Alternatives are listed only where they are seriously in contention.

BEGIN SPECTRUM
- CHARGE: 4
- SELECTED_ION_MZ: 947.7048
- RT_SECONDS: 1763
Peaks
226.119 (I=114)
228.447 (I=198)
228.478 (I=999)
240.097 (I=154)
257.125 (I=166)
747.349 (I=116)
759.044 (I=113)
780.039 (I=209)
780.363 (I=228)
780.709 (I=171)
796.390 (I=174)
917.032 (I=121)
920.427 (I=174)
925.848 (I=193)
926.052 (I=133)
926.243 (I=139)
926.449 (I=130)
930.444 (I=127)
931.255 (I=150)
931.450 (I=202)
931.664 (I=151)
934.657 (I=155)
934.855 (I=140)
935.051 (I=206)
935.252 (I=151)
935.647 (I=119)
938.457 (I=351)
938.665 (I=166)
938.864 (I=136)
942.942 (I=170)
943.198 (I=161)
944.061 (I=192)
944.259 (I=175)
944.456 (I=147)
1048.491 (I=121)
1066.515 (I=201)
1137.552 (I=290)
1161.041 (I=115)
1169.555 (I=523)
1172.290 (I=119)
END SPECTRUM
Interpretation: IPQGTQQGQQQQQPQQQQHPSQHVM[+15.9949]QYTNAATK (confidence 0.60)
Neutral mass: 3786.790 Da
Peak identities: 796.390 y(14)²⁺, 1169.555 y(20)²⁺, 780.039 y(20)³⁺, 938.457 b(9), 1066.515 b(10), 920.427 y(16)-NH3²⁺, 1048.491 y(18)-NH3²⁺, 1137.552 y(20)-CH4SO²⁺, 1161.041 y(20)-NH3²⁺, 943.198 precursor-H2O⁴⁺, 257.125 internal NAA, 747.349 internal PQQQQH

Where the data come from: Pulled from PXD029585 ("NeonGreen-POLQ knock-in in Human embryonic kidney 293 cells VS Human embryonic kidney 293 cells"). This one is from Homo sapiens. Conditions of this sample: strain: HEK-293T; material: nuclear extract; extract: mNeonGreen-Trap immunoprecipitation. The sample was digested using trypsin. Acquisition details: instrument Orbitrap Exploris 480, fragmentation HCD.